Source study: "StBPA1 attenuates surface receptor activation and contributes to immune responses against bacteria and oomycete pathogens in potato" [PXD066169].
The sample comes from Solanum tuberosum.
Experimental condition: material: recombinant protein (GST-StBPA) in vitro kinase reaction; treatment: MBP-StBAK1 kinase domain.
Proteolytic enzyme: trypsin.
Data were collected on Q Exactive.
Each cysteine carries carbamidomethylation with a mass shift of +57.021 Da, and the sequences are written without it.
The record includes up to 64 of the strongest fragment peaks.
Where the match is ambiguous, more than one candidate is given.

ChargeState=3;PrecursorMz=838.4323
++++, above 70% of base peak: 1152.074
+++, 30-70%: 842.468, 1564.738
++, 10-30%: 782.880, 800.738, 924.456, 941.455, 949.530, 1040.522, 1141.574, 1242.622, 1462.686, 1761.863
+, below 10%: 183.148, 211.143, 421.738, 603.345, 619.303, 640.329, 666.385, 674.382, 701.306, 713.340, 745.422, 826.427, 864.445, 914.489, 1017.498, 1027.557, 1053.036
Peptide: LPPTASVSPVPTESTNAPAAGSAIQK, carrying a sodium ion in place of a proton (+21.982 Da) at an undetermined site 0.40
Measured neutral mass: 2512.275 Da
Peak assignments:
mz,ion
603.345,y6
674.382,y7 +A
745.422,y8 +A
842.468,y9 +P
421.738,y9(2+)
1027.557,y11 +NA
1564.738,y16
782.880,y16(2+)
924.456,y19(2+) +SPV
1017.498,y21(2+) +SV
1053.036,y22(2+) +A
1152.074,y24(2+) +PT
800.738,y25(3+) +P
211.143,b2 +LP
666.385,b7
949.530,b10 +SPV
183.148,a2